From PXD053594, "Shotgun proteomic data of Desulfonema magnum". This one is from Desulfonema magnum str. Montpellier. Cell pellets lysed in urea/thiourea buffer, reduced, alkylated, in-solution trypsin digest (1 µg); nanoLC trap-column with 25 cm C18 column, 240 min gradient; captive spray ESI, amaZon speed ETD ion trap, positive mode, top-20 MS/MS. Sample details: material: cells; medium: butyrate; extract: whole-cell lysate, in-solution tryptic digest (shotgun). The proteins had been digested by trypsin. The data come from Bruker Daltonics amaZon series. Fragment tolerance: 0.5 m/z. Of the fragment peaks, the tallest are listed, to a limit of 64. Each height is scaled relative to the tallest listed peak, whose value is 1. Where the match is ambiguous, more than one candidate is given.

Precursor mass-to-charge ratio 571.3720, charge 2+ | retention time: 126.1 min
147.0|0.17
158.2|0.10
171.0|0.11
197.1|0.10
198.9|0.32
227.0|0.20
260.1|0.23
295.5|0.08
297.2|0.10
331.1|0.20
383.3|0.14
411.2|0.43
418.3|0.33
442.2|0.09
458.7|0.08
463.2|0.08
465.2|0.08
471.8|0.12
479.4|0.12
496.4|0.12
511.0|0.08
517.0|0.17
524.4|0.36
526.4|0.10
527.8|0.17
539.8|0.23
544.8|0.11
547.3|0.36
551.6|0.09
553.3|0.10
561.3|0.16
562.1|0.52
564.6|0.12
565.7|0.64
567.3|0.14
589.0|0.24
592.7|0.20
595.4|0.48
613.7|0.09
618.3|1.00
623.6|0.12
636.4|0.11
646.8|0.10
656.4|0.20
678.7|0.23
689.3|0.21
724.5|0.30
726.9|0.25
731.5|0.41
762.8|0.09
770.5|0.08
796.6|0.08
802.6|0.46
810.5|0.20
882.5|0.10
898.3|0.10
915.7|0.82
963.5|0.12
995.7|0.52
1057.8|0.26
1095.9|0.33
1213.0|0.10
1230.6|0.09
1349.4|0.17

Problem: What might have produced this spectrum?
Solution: ILLALAESALK [0.99]

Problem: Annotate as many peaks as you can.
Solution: 147.0 [y1], 227.0 [b2], 260.1 [y2], 331.1 [y3], 383.3 [a4], 411.2 [b4], 418.3 [y4], 524.4 [b5], 547.3 [y5], 562.1 [parent-H2O^2], 595.4 [b6], 618.3 [y6], 724.5 [b7], 731.5 [y7], 802.6 [y8], 882.5 [b9], 915.7 [y9], 995.7 [b10]

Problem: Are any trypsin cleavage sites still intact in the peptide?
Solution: Missed sites: 0.

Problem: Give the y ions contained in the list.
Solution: y1, y2, y3, y4, y5, y6, y7, y8 and y9.